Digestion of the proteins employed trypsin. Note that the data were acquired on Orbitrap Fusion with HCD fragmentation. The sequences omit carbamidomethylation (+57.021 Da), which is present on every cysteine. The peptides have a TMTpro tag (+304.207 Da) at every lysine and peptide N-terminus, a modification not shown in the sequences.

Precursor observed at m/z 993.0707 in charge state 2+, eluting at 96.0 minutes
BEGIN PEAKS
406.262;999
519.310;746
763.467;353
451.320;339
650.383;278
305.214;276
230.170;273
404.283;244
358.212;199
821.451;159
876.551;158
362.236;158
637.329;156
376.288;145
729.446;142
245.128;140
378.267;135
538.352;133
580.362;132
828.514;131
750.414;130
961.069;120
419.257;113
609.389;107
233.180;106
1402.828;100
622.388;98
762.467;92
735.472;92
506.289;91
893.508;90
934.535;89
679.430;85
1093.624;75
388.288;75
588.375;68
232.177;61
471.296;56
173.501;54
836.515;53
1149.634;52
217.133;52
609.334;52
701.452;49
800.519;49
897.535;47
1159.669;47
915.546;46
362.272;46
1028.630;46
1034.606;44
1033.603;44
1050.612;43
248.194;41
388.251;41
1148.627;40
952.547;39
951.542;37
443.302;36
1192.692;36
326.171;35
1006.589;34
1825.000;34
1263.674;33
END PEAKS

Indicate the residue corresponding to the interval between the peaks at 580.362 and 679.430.
It works out to 99.068, which fits valine (V) (residue mass 99.068).

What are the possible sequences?
VDPLVSLMM(+15.99)VEK
Match confidence: high, 95%

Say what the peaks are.
305.21 is cleaved tag, 326.17 is int(DPL), 376.29 is a1, 404.28 is b1, 451.32 is y1, 519.31 is b2, 580.36 is y2, 679.43 is y3, 701.45 is a4, 729.45 is b4, 762.47 is y4-CH4SO, 800.52 is a5, 828.51 is b5, 893.51 is y5-CH4SO, 897.54 is b6-H2O, 915.55 is b6, 961.07 is precursor-CH4SO^2, 1006.59 is y6-CH4SO, 1028.63 is b7, 1093.62 is y7-CH4SO, 1159.67 is b8, 1192.69 is y8-CH4SO, 1402.83 is y10-CH4SO
Further peaks fit a co-eluting peptide: NSMIALVDNLASK, 2+, precursor 992.57. Ions: 506.29 is b2, 538.35 is y2, 609.39 is y3, 637.33 is b3, 750.41 is b4, 821.45 is b5, 836.52 is y5, 934.54 is b6, 951.54 is y6, 1033.60 is b7, 1050.61 is y7, 1148.63 is b8